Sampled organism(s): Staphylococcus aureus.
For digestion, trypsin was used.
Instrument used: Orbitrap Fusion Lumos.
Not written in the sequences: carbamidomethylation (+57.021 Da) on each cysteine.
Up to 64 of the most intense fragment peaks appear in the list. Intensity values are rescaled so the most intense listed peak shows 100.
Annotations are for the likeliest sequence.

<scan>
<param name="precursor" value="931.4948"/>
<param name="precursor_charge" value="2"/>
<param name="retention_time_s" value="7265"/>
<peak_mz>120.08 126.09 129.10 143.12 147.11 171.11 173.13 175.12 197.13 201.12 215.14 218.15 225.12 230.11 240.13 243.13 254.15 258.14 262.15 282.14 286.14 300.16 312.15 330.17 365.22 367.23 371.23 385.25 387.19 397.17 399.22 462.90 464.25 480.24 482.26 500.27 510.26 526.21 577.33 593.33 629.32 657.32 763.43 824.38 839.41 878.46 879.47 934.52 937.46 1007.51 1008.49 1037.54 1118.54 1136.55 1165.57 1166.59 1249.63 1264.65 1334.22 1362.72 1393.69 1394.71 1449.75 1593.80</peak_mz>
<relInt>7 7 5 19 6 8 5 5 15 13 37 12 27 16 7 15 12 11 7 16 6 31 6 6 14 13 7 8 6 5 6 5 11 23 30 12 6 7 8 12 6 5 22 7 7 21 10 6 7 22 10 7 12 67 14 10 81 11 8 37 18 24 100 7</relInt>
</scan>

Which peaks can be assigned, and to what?
y_1 +K (147.11), y_2 +A (218.15), y_3 +F (365.22), y_4 +D (480.24), y_5 +I (593.33), y_6 +K[Acetyl] (763.43), y_7 +D (878.46), y_8 +E (1007.51), y_9 +E (1136.55), y_10 +L (1249.63), y_11 +L (1362.72), y_12 +S (1449.75), b_2 +EI (243.13), b_3 +G (300.16), b_5 +IS (500.27), y_1-18 (129.10), y_2-17 (201.12), y_9-18 (1118.54), b_2-18 (225.12), b_3-18 (282.14), b_5-18 (482.26), a_2 (215.14), int IG (171.11), int GIS-18 (240.13), int GIS (258.14), int DK[Acetyl] (286.14), int IGIS (371.23), int DK[Acetyl]I (399.22), immonium F (120.08), immonium K(ac)-17 (126.09), immonium K(ac) (143.12)

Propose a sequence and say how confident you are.
EIGISLLEEDK[Acetyl]IDFAK - 90%

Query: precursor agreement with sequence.
m/z (calc) = 931.4933; error = +1.6 ppm.

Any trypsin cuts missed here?
There are none.

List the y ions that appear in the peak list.
y1, y2, y3, y4, y5, y6, y7, y8, y9, y10, y11 and y12.